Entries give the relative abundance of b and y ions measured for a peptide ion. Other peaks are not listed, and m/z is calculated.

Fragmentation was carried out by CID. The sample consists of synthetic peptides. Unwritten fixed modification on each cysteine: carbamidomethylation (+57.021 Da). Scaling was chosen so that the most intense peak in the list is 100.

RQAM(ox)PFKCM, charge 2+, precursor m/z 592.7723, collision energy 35
252.123(1) [b4(2+)]
285.167(3) [b2]
293.130(13) [y4(2+)]
300.650(1) [b5(2+)]
310.089(62) [y2]
341.656(1) [y5(2+)]
356.204(7) [b3]
374.184(3) [b6(2+)]
415.174(2) [y6(2+)]
438.184(20) [y3]
438.231(20) [b7(2+)]
450.692(1) [y7(2+)]
503.239(64) [b4]
518.247(100) [b8(2+)]
585.252(3) [y4]
600.292(1) [b5]
682.305(40) [y5]
747.361(49) [b6]
829.341(3) [y6]
875.456(88) [b7]
900.378(2) [y7]
1028.436(1) [y8]
1035.486(1) [b8]

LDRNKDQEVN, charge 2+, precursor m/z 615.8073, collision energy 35
229.118(2) [b2]
232.129(2) [y2]
314.182(1) [b5(2+)]
361.172(1) [y3]
371.696(9) [b6(2+)]
385.219(7) [b3]
435.725(7) [b7(2+)]
489.230(6) [y4]
499.262(5) [b4]
500.246(17) [b8(2+)]
501.752(25) [y8(2+)]
549.781(100) [b9(2+)]
559.265(13) [y9(2+)]
604.257(1) [y5]
627.357(8) [b5]
732.352(1) [y6]
742.384(22) [b6]
846.395(2) [y7]
870.443(7) [b7]
999.485(6) [b8]
1002.496(1) [y8]
1098.554(2) [b9]
1117.523(1) [y9]

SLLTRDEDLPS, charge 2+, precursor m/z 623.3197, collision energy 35
201.123(1) [b2]
203.103(25) [y2]
286.182(1) [b5(2+)]
314.207(1) [b3]
316.187(3) [y3]
415.255(1) [b4]
416.196(1) [y7(2+)]
431.214(1) [y4]
465.730(1) [b8(2+)]
522.272(2) [b9(2+)]
523.262(5) [y9(2+)]
560.256(1) [y5]
570.798(20) [b10(2+)]
579.804(1) [y10(2+)]
675.283(1) [y6]
686.383(1) [b6]
815.426(3) [b7]
831.384(1) [y7]
930.453(7) [b8]
932.432(3) [y8]
1043.537(100) [b9]
1045.516(6) [y9]

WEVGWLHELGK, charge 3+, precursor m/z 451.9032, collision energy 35
147.113(3) [y1]
159.113(4) [y3(2+)]
204.134(1) [y2]
292.164(2) [y5(2+)]
316.129(19) [b2]
317.218(5) [y3]
348.706(20) [y6(2+)]
415.198(2) [b3]
446.261(74) [y4]
470.256(19) [y8(2+)]
472.219(1) [b4]
519.790(100) [y9(2+)]
575.788(19) [b9(2+)]
583.320(6) [y5]
584.311(29) [y10(2+)]
604.298(11) [b10(2+)]
658.298(1) [b5]
696.404(1) [y6]
771.382(1) [b6]
882.483(1) [y7]
939.505(1) [y8]

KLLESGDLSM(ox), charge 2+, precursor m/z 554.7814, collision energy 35
166.053(24) [y1]
242.186(4) [b2]
253.085(55) [y2]
286.176(1) [b5(2+)]
355.270(27) [b3]
366.169(14) [y3]
372.200(1) [b7(2+)]
428.742(1) [b8(2+)]
472.258(5) [b9(2+)]
481.196(9) [y4]
484.313(59) [b4]
538.218(30) [y5]
571.345(15) [b5]
625.250(60) [y6]
628.366(7) [b6]
743.393(21) [b7]
754.292(38) [y7]
856.477(98) [b8]
867.376(10) [y8]
943.509(100) [b9]
980.461(1) [y9]

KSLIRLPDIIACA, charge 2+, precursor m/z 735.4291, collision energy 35
216.134(1) [b2]
250.086(26) [y2]
321.123(20) [y3]
329.218(1) [b3]
356.247(1) [b6(2+)]
434.207(9) [y4]
442.302(3) [b4]
462.287(10) [b8(2+)]
518.829(27) [b9(2+)]
547.291(12) [y5]
571.324(1) [y10(2+)]
575.371(56) [b10(2+)]
598.404(29) [b5]
610.890(86) [b11(2+)]
627.866(3) [y11(2+)]
662.318(3) [y6]
671.382(5) [y12(2+)]
690.905(100) [b12(2+)]
711.488(43) [b6]
759.371(20) [y7]
808.540(4) [b7]
872.455(13) [y8]
923.567(48) [b8]
1028.556(16) [y9]
1036.651(52) [b9]
1141.640(8) [y10]
1149.735(87) [b10]
1220.772(77) [b11]
1254.724(10) [y11]
1341.756(27) [y12]

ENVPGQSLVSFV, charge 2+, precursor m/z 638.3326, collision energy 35
244.093(6) [b2]
265.155(3) [y2]
343.161(25) [b3]
352.187(10) [y3]
440.214(2) [b4]
451.255(5) [y4]
497.235(3) [b5]
564.339(13) [y5]
625.294(28) [b6]
651.371(12) [y6]
712.326(3) [b7]
779.430(1) [y7]
825.410(7) [b8]
836.451(2) [y8]
924.479(29) [b9]
933.504(100) [y9]
1011.511(5) [b10]
1032.572(1) [y10]
1146.615(1) [y11]
1158.579(2) [b11]

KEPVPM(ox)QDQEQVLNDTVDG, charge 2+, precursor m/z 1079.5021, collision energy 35
355.198(1) [b3]
391.182(2) [y4]
454.266(82) [b4]
506.209(2) [y5]
535.253(1) [b9(2+)]
551.319(1) [b5]
599.774(2) [b10(2+)]
620.252(10) [y6]
698.354(7) [b6]
713.338(6) [b12(2+)]
733.336(23) [y7]
769.880(6) [b13(2+)]
826.413(16) [b7]
826.901(16) [b14(2+)]
832.405(10) [y8]
884.415(30) [b15(2+)]
934.938(24) [b16(2+)]
941.440(26) [b8]
960.463(8) [y9]
984.473(95) [b17(2+)]
1041.986(100) [b18(2+)]
1069.498(6) [b9]
1089.506(1) [y10]
1198.541(23) [b10]
1217.564(10) [y11]
1326.599(31) [b11]
1332.591(3) [y12]
1425.668(70) [b12]
1460.650(3) [y13]
1538.752(52) [b13]
1607.685(2) [y14]
1652.795(11) [b14]
1704.738(95) [y15]
1767.822(4) [b15]
1803.807(1) [y16]
1868.870(1) [b16]
1900.859(14) [y17]

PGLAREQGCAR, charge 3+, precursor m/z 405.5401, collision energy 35
155.081(13) [b2]
175.119(2) [y1]
203.597(1) [y3(2+)]
232.108(1) [y4(2+)]
246.156(2) [y2]
248.156(2) [b5(2+)]
268.166(5) [b3]
312.677(1) [b6(2+)]
339.203(2) [b4]
360.658(1) [y6(2+)]
376.706(2) [b7(2+)]
405.217(1) [b8(2+)]
406.187(1) [y3]
463.208(8) [y4]
485.232(1) [b9(2+)]
495.304(1) [b5]
520.751(1) [b10(2+)]
559.280(100) [y10(2+)]
591.267(4) [y5]
624.346(1) [b6]
720.309(2) [y6]
752.405(1) [b7]
809.426(1) [b8]
947.448(1) [y8]
969.457(1) [b9]

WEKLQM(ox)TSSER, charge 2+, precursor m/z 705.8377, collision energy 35
290.140(1) [y5(2+)]
304.162(2) [y2]
316.129(12) [b2]
391.194(5) [y3]
444.224(6) [b3]
478.226(11) [y4]
484.229(3) [y8(2+)]
548.277(100) [y9(2+)]
554.261(9) [b9(2+)]
557.308(32) [b4]
579.273(17) [y5]
612.798(13) [y10(2+)]
685.367(11) [b5]
726.309(21) [y6]
832.402(5) [b6]
854.367(56) [y7]
933.450(3) [b7]
967.451(52) [y8]
1020.482(2) [b8]
1095.546(16) [y9]
1107.514(2) [b9]
1224.589(2) [y10]
1236.557(4) [b10]

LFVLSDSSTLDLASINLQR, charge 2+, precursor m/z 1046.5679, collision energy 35
303.178(2) [y2]
360.228(6) [b3]
416.262(9) [y3]
473.312(3) [b4]
515.288(2) [y9(2+)]
530.305(61) [y4]
560.344(8) [b5]
571.830(3) [y10(2+)]
643.389(34) [y5]
675.371(12) [b6]
709.386(39) [y13(2+)]
730.421(100) [y6]
762.403(6) [b7]
801.458(56) [y7]
810.415(6) [y15(2+)]
849.435(9) [b8]
866.957(46) [y16(2+)]
914.542(26) [y8]
916.492(31) [y17(2+)]
950.483(18) [b9]
990.026(4) [y18(2+)]
1029.569(81) [y9]
1063.567(8) [b10]
1142.653(31) [y10]
1178.594(18) [b11]
1243.700(40) [y11]
1291.678(19) [b12]
1330.733(38) [y12]
1362.715(35) [b13]
1417.765(36) [y13]
1449.747(9) [b14]
1532.792(57) [y14]
1562.831(24) [b15]
1619.823(62) [y15]
1676.874(5) [b16]
1732.908(20) [y16]
1789.958(13) [b17]
1918.017(7) [b18]

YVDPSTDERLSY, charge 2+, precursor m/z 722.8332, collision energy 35
263.139(19) [b2]
269.113(8) [y2]
378.166(47) [b3]
382.197(1) [y3]
442.211(1) [y7(2+)]
475.219(1) [b4]
485.727(3) [y8(2+)]
534.254(49) [y9(2+)]
538.298(8) [y4]
562.251(3) [b5]
588.780(6) [b10(2+)]
591.767(73) [y10(2+)]
632.296(33) [b11(2+)]
641.302(4) [y11(2+)]
663.298(4) [b6]
667.341(14) [y5]
778.325(8) [b7]
782.368(10) [y6]
883.416(8) [y7]
907.368(5) [b8]
970.448(7) [y8]
1063.469(3) [b9]
1067.500(100) [y9]
1176.553(7) [b10]
1182.527(68) [y10]
1263.585(3) [b11]
1281.596(1) [y11]